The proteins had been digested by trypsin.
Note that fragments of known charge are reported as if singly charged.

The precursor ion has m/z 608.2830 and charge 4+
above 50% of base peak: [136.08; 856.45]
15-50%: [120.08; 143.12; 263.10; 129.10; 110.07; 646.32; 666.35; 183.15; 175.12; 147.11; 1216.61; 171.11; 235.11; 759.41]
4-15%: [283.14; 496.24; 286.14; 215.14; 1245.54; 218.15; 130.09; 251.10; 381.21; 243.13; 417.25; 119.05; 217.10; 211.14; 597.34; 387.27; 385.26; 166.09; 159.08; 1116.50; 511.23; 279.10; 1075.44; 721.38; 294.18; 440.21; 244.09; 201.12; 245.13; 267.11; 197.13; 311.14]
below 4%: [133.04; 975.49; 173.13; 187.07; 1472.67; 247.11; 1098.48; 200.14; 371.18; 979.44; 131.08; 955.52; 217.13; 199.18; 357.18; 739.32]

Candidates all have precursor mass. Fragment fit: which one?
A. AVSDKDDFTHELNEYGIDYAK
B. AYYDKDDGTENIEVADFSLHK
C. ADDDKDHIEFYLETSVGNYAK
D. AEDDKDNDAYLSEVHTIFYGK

Answer: A
The b and y ions that match come to 10 for A, 2 for B, 4 for C and 1 for D.

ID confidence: almost certain
Ions assigned: 110.07 (imm(H)), 120.08 (imm(F)), 129.10 (y1-H2O), 130.09 (y1-NH3), 136.08 (imm(Y)), 143.12 (a2), 147.11 (y1), 171.11 (b2), 200.14 (y2-H2O), 201.12 (y2-NH3), 215.14 (EL-CO internal), 218.15 (y2), 235.11 (YA internal), 243.13 (EL internal), 244.09 (NE internal), 251.10 (DY-CO internal), 263.10 (DF internal), 267.11 (HE internal), 279.10 (DY internal), 286.14 (GID internal), 357.18 (ELN internal), 381.21 (y3), 496.24 (y4), 666.35 (y6), 979.44 (b9), 1098.48 (b10-H2O), 1116.50 (b10), 1245.54 (b11), 1472.67 (b13)